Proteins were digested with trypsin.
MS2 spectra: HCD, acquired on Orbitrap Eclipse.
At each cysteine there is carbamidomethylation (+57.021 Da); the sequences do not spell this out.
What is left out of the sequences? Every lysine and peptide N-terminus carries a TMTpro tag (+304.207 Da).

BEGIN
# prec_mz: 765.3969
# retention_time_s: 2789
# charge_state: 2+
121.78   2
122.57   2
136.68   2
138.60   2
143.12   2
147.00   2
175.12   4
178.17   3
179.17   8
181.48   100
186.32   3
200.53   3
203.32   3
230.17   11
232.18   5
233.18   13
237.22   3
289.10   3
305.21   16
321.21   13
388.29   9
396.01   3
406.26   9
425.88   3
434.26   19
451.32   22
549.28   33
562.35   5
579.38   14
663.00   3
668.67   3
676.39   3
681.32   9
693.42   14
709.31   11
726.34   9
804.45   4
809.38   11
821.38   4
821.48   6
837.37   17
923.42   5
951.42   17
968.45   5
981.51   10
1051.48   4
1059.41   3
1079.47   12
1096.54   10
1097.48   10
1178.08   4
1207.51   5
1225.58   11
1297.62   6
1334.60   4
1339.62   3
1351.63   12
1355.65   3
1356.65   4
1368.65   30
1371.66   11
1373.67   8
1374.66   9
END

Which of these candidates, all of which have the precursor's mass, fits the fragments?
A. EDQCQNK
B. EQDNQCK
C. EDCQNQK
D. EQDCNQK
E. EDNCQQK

C fits best.

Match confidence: firm, 99%
Identified fragments: tag ion (305.21), a1+ (406.26), b1+ (434.26), y1+ (451.32), b2+ (549.28), y2-NH3+ (562.35), y2+ (579.38), y3-NH3+ (676.39), a3+ (681.32), y3+ (693.42), b3+ (709.31), y4-NH3+ (804.45), a4+ (809.38), y4+ (821.48), b4+ (837.37), a5+ (923.42), b5+ (951.42), y5+ (981.51), a6+ (1051.48), b6+ (1079.47), y6+ (1096.54)